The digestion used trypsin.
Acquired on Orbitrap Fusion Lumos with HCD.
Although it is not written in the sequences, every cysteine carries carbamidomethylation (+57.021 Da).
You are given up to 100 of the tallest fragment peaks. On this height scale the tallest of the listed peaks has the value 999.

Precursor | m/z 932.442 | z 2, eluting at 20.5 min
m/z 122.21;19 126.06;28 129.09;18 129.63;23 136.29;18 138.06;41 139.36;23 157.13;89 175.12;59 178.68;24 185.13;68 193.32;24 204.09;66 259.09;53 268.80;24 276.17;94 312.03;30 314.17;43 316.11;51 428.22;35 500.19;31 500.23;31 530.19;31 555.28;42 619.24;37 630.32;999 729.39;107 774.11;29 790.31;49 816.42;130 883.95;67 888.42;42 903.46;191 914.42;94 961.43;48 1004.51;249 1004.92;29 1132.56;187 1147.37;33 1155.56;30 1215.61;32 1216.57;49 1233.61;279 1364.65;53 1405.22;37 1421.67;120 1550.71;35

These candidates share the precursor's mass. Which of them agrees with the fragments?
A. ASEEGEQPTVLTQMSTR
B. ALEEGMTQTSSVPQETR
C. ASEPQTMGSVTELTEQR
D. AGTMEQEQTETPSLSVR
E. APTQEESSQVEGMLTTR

B, ALEEGMTQTSSVPQETR. Matched b and y ions per candidate: 2 for A, 16 for B, 1 for C, 1 for D and 2 for E.

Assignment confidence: 0.99
Interpreted peaks: 175.12 is y1+; 276.17 is y2+; 630.32 is y5+; 729.39 is y6+; 816.42 is y7+; 903.46 is y8+; 1004.51 is y9+; 1132.56 is y10+; 1233.61 is y11+; 1364.65 is y12+; 1421.67 is y13+; 1550.71 is y14+; 185.13 is b2+; 314.17 is b3+; 500.23 is b5+; 961.43 is b9+; 1215.61 is y11-H2O+; 888.42 is y16-NH3++; 157.13 is a2+; 259.09 is int. EE; 316.11 is int. EEG